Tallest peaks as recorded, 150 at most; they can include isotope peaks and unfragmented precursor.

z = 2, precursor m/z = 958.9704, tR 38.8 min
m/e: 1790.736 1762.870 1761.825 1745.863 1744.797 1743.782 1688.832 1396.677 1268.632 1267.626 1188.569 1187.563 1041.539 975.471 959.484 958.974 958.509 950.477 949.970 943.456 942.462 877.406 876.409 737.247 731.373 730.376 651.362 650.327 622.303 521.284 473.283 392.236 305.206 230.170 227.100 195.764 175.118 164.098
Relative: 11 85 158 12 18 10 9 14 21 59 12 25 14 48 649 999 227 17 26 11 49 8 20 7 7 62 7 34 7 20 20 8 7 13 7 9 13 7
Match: [TMTpro]-SEEPEVPDQEGLQR
Assignment confidence: 0.99
Alternatives: none close
Theoretical neutral mass: 1915.9448 Da; Precursor error: -9.7 ppm; Intensity explained: 76%; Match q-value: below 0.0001; Observed mass: 1915.926 Da; Order not shown by the fragments: S1-E2, P4-E5, P7-D8, Q9-E10, G11-Q13
Fragment assignments: 958.97 prec 2+, 959.48 prec 2+ 13C, 730.38 y6, 1267.63 y11, 942.46 y8, 650.33 b3, 949.97 prec-H2O 2+, 1187.56 b8, 1268.63 y11 13C, 473.28 y4, 521.28 b2, 876.41 b5, 950.48 prec-H2O 2+ 13C, 1396.68 y12, 1041.54 y9, 175.12 y1, 1188.57 b8 13C, 877.41 b5 13C, 227.10 internal EP, 731.37 y6 13C

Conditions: Species in the dataset: Homo sapiens and Bos taurus. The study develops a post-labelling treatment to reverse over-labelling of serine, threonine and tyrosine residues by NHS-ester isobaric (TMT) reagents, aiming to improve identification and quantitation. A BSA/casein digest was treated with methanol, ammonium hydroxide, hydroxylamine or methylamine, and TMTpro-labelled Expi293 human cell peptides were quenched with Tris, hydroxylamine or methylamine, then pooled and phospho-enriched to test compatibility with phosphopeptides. The sample: strain: Expi293; material: cell line tryptic peptides; treatment: Tris quench. Proteins were digested with trypsin. Instrument = Orbitrap Ascend; fragmentation = HCD.